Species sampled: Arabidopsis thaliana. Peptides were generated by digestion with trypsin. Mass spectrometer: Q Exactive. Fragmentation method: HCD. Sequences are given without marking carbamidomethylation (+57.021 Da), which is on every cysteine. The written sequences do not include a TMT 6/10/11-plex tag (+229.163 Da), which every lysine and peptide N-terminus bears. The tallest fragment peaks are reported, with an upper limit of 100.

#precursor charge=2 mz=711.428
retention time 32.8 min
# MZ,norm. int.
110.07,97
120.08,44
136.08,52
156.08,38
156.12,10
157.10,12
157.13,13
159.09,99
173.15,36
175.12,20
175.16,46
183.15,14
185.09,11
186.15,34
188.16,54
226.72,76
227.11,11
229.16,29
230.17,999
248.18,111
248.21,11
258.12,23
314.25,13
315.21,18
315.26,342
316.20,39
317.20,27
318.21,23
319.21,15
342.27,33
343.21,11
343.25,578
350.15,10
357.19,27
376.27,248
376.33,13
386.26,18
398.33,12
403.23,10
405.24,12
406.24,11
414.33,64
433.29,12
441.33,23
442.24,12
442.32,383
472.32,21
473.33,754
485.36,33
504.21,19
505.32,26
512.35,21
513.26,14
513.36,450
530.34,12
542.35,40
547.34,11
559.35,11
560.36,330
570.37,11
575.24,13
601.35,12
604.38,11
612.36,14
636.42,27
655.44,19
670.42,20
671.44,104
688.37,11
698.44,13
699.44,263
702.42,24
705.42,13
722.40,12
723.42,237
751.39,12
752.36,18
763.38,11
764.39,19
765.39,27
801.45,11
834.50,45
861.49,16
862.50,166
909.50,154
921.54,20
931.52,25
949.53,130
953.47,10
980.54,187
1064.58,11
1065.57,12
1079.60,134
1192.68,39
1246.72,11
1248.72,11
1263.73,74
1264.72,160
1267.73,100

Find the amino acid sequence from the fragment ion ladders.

The precursor at m/z 711.428 with charge 2+ has a neutral mass of 1420.841 Da.

y ions in order from the C-terminus, measured from water plus a proton (19.018):
y1 376.27: +357.25 = K(+229.16)
y2 473.33: +97.06 = P
y3 560.36: +87.03 = S
y4 723.42: +163.06 = Y
y5 909.50: +186.08 = W
y6 980.54: +71.04 = A
y7 1079.60: +99.06 = V
How far from the last y ion to MH+? 342.25 = L/I with the terminal +229.16

b ions in order from the N-terminus, measured from a proton (1.007):
b1 343.25: +342.24 = L/I with the terminal +229.16
b2 442.32: +99.07 = V
b3 513.36: +71.04 = A
b4 699.44: +186.08 = W
b5 862.50: +163.06 = Y
b6 949.53: +87.03 = S
From the last b ion up to MH+ less water: 454.31 = a gap (could be K(+229.16) + P, in either order)

The sequence assigned to this spectrum is IVAWYSPK, and its computed mass is 1420.848 Da. Note that the steps do not separate L from I.

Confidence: firm, 99%
What each peak is: 136.08 Y immonium, 157.10 internal SP-CO, 159.09 W immonium, 185.09 internal SP, 230.17 whole tag, 258.12 internal AW, 315.26 a1, 343.25 b1, 350.15 internal WY, 357.19 internal VAW, 376.27 y1, 414.33 a2, 442.32 b2, 473.33 y2, 485.36 a3, 513.36 b3, 542.35 y3-H2O, 560.36 y3, 671.44 a4, 699.44 b4, 702.42 precursor-H2O++, 705.42 y4-H2O, 723.42 y4, 834.50 a5, 862.50 b5, 909.50 y5, 921.54 a6, 931.52 b6-H2O, 949.53 b6, 980.54 y6, 1079.60 y7